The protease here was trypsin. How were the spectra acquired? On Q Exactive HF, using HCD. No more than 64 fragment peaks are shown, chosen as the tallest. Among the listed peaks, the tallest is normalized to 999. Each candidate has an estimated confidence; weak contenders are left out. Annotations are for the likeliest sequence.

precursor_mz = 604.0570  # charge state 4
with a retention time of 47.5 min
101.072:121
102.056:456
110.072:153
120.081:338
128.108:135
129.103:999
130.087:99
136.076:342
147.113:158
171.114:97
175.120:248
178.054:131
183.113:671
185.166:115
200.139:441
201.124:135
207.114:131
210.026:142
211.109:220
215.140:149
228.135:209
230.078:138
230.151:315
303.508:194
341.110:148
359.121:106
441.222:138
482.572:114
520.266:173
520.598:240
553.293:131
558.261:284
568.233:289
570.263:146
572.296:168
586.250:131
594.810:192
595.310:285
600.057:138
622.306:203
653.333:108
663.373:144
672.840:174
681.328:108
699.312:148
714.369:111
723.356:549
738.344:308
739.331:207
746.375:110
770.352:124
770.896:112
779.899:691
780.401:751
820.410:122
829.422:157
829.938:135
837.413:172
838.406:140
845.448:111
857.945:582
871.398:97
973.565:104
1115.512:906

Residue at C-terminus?
R (arginine).

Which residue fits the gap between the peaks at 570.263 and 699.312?
The gap comes to 129.049. The residue that fits is glutamate (E), residue mass 129.043.

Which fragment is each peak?
y1	175.120
y3	441.222
y4	570.263
y5	699.312
y6	770.352
y7	871.398
y9	1115.512
y9²⁺	558.261
y10²⁺	622.306
y12²⁺	723.356
y12³⁺	482.572
y13²⁺	779.899
y13³⁺	520.266
y14²⁺	829.422
y14³⁺	553.293
y15³⁺	572.296
b2	228.135
b5	586.250
b16²⁺	857.945
y13-H2O²⁺	770.896
y14-H2O²⁺	820.410
b2-NH3	211.109
b5-H2O	568.233
b6-H2O	681.328
b7-H2O	738.344
b7-NH3	739.331
b8-H2O	837.413
b8-NH3	838.406
a1	101.072
a2	200.139
internal-LG	171.114
internal-DN	230.078
internal-EDN-H2O	341.110
internal-EDN	359.121
imm. E	102.056
imm. H	110.072
imm. F	120.081
y13³⁺ 13C	520.598
y13²⁺ 13C	780.401

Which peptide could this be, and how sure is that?
QVEDNLGVLAMKPFTAEEHER
Chance of being right: 99%

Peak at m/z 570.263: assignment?
m/z 570.263 represents y4, namely the last 4 residues (EHER), charge 1+.